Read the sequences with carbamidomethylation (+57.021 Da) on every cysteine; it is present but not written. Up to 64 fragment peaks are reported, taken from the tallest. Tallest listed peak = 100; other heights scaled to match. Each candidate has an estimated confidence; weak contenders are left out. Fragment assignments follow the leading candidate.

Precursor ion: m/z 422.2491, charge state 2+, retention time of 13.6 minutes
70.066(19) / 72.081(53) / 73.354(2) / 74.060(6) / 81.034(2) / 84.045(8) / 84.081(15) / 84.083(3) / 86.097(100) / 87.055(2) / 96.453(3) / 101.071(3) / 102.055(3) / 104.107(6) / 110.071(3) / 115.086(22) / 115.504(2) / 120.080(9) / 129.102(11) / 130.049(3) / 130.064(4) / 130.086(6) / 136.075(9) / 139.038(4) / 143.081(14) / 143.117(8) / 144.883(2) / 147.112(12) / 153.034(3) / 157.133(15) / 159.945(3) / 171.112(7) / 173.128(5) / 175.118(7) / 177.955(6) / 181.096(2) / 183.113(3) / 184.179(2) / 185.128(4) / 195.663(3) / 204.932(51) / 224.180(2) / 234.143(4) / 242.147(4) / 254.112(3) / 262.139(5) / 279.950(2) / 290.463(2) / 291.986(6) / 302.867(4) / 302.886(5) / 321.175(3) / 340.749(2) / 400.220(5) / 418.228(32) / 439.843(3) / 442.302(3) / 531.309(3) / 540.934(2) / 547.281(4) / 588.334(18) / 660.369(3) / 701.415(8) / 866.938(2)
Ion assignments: 147.11 [y1 +K]; 234.14 [y2 +S]; 321.18 [y3 +S]; 418.23 [y4 +P]; 531.31 [y5 +L]; 588.33 [y6 +G]; 701.42 [y7 +L]; 143.08 [b2 +AA]; 129.10 [y1-H2O]; 130.09 [y1-NH3]; 400.22 [y4-H2O]; 115.09 [a2]; 143.12 [internal LG-CO]; 157.13 [internal AL-CO]; 171.11 [internal LG]; 185.13 [internal AL]; 242.15 [internal ALG]; 70.07 [imm P]; 84.08 [imm K-NH3]; 86.10 [imm L/I]
Candidates:
* AALGLPSSK (prob. 99%)
Modifications: none | Chemical formula: C37H66N10O12 | Bonds covered: 7 of 8 | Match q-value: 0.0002 | Protein: Obscurin (Obscn, A2AAJ9) | Location: 697-705 | Measured neutral mass: 842.484 Da | Order not fixed by the main ion series: none

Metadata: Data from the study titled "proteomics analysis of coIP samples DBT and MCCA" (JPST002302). The sample originates from Mus musculus. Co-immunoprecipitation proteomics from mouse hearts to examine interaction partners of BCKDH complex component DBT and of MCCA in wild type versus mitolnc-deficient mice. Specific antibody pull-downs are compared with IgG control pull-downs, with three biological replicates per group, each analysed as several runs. Conditions of this sample: genotype: wild type; treatment: anti-MCCA antibody pull-down. Proteins were cut into peptides with trypsin. Mass spectrometer Q Exactive, fragmentation HCD.